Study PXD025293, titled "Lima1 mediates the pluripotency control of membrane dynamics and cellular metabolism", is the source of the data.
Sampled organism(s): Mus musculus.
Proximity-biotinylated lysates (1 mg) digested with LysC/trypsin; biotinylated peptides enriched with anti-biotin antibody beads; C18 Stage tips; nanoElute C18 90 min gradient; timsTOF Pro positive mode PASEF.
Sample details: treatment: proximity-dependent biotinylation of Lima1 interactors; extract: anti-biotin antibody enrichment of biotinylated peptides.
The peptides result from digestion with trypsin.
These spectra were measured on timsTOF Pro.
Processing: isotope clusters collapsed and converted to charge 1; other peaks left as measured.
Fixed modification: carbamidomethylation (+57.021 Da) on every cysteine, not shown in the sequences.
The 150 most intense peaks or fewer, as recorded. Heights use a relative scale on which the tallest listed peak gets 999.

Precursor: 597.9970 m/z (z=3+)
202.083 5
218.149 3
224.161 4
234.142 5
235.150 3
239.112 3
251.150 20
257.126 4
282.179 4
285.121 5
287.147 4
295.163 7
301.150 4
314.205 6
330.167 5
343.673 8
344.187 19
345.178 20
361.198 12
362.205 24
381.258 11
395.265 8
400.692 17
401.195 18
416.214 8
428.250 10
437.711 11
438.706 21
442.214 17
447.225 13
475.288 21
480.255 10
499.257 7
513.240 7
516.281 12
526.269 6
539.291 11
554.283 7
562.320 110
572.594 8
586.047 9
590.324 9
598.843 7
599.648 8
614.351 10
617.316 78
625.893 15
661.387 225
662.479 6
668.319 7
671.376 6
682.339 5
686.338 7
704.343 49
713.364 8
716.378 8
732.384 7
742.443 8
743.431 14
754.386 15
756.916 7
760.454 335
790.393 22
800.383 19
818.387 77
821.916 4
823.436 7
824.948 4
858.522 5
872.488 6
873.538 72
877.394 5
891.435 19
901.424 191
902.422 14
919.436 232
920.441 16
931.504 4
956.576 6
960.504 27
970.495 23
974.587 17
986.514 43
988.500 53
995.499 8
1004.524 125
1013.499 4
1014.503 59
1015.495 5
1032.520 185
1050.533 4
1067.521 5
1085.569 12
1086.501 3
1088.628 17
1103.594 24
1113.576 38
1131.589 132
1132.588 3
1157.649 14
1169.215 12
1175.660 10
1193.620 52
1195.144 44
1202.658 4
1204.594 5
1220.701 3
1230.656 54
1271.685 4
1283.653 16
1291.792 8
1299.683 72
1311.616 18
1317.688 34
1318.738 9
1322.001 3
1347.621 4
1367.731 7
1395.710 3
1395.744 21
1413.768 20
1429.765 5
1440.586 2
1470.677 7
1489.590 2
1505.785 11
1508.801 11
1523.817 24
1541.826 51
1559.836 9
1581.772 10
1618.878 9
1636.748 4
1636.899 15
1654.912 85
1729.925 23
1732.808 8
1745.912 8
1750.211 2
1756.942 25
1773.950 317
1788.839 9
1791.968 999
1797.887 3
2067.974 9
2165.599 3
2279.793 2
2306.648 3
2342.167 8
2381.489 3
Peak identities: 1791.968 precursor, 760.454 y7, 919.436 b8, 661.387 y6, 901.424 b8-H2O, 1032.520 b9, 1131.589 b10, 1004.524 a9, 562.320 y5, 1654.912 y15, 617.316 b5, 818.387 b7, 1299.683 b12-H2O, 873.538 y8, 1014.503 b9-H2O, 1230.656 b11, 1541.826 y14, 704.343 b6, 1113.576 b10-H2O, 1317.688 b12, 1523.817 y14-H2O, 1103.594 a10, 362.205 y3, 790.393 a7, 475.288 y4, 251.150 b2, 345.178 y3-NH3, 1413.768 y13, 800.383 b7-H2O, 1088.628 y10, 974.587 y9, 400.692 b7-H2O++, 920.441 b8 isotope, 1636.899 y15-H2O, 902.422 b8-H2O isotope, 743.431 y7-NH3, 1157.649 y11-H2O, 361.198 b3-H2O, 1175.660 y11, 428.250 internal-NTIV, 480.255 b4, 416.214 internal-SNTI, 742.443 y7-H2O, 343.673 b6-H2O++, 823.436 b15++, 686.338 b6-H2O, 956.576 y9-H2O, 314.205 internal-TIV, 202.083 internal-SN, 234.142 y2, 1202.658 a11, 1132.588 b10 isotope, 239.112 internal-TH
Possible sequences:
1. HLQTHSNTIVVSLQSK: almost certain, 99%
Calculated monoisotopic mass: 1790.9639 Da
Error: +2.9 ppm
Backbone bonds with an ion: 15 of 15
Precursor neutral mass: 1790.969 Da